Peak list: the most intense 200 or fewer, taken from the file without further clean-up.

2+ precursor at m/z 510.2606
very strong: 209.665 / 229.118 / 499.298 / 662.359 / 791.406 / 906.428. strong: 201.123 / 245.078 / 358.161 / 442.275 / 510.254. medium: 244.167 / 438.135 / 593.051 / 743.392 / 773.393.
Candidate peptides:
- LDEYGPVAR (prob. 0.99)
Modifications: none; Molecular formula: C45H70N12O15; Precursor mass error: -1.7 ppm; Intensity explained: 81%; Backbone bonds with an ion: 5 of 8; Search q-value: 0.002; Order not shown by the fragments: P6-R9
Peak identities: 442.28 y4; 499.30 y5 +G; 662.36 y6 +Y; 791.41 y7 +E; 906.43 y8 +D; 229.12 b2 +LD; 358.16 b3 +E; 773.39 y7-H2O; 201.12 a2; 245.08 DE internal

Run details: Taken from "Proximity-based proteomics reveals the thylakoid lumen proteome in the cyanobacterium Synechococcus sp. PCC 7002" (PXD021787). Species in the dataset: Synechococcus sp. and Picosynechococcus sp. PCC 7002. APEX2 proximity labelling was used to map the thylakoid lumen proteome of the cyanobacterium Synechococcus sp. PCC 7002. Biotinylated proteins from cells expressing lumen-targeted PsbU-APEX2 were compared with those from cells expressing cytoplasmic GFP-APEX2 (two independent samples each) by label-free proteomics. Recorded for this sample: strain: PCC 7002; material: cells; medium: A+ medium, 37 °C, continuous light; treatment: biotin-phenol 2.5 mM 30 min then H2O2 10 mM 1 min (APEX2 labelling); extract: streptavidin enrichment of biotinylated proteins, on-bead trypsin digest. The protease here was trypsin. Acquisition was done on Q Exactive HF-X. Processing: isotope clusters collapsed and converted to charge 1; other peaks left as measured.